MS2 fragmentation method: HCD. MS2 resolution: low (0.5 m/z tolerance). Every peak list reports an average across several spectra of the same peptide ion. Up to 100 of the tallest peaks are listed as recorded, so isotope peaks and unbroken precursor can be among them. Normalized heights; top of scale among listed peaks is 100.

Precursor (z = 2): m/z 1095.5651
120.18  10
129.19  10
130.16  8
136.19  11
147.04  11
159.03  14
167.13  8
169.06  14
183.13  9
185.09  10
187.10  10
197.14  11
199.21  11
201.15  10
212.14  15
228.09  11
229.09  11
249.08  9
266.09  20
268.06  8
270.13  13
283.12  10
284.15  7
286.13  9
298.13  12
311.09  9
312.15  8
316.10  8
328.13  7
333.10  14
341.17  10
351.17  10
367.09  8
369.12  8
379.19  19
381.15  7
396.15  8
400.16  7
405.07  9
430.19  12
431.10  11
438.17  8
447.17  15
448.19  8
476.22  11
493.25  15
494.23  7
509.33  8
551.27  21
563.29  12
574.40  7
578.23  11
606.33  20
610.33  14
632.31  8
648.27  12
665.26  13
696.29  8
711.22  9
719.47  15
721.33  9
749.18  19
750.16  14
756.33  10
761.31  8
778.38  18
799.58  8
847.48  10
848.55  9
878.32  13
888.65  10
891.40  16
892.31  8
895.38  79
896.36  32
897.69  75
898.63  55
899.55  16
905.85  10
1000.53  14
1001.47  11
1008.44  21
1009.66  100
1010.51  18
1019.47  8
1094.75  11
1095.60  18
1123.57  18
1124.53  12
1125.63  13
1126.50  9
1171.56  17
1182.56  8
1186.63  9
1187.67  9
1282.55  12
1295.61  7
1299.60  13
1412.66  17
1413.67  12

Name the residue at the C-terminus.
K = lysine.

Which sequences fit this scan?
GDPPALNIIQYIPSTYNWK
Conf.: 0.99

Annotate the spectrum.
147.04 (y1) | 333.10 (y2) | 447.17 (y3) | 610.33 (y4) | 711.22 (y5) | 895.38 (y7) | 1008.44 (y8) | 1171.56 (y9) | 1299.60 (y10) | 1412.66 (y11) | 1009.66 (y17^2) | 270.13 (b3) | 367.09 (b4) | 438.17 (b5) | 551.27 (b6) | 665.26 (b7) | 778.38 (b8) | 891.40 (b9) | 1019.47 (b10) | 1182.56 (b11) | 1295.61 (b12) | 316.10 (y2-NH3) | 430.19 (y3-NH3) | 878.32 (y7-NH3) | 1282.55 (y10-NH3) | 648.27 (b7-NH3) | 761.31 (b8-NH3) | 159.03 (Imm-W) | 892.31 (b9 13C) | 896.36 (y7 13C) | 1413.67 (y11 13C)

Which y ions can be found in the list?
y1, y2, y3, y4, y5, y7, y8, y9, y10, y11 and y17.